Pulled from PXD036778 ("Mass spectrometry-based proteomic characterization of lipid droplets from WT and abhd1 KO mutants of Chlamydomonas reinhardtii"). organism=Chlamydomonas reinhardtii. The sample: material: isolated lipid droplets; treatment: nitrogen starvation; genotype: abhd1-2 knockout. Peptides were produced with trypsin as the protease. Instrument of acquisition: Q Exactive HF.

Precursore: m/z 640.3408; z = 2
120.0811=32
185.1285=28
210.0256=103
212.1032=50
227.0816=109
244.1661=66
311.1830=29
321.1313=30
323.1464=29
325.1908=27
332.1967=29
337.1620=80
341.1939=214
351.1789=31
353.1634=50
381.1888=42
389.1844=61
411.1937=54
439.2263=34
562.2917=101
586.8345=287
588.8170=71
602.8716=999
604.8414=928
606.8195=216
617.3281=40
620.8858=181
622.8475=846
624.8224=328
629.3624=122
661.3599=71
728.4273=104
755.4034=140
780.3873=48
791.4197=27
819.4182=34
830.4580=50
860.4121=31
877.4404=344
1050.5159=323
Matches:
1. IAFAPYQVNEK, probability 90%
Modified residues: none; Monoisotopic mass: 1278.6608 Da; Bonds covered: 5 of 10; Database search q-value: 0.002; Source protein: ornithine carbamoyltransferase (CHLRE_12g489700v5, A8ILJ9); Organism: Chlamydomonas reinhardtii; Precursor neutral mass: 1278.667 Da; Order not shown by the fragments: I1-A2, Q7-K11
Identified fragments:
* 617.3281 = y_5
* 780.3873 = y_6
* 877.4404 = y_7
* 439.2263 = y_7 2+
* 185.1285 = b_2
* 332.1967 = b_3
* 860.4121 = y_7-NH3
* 120.0811 = imm(F)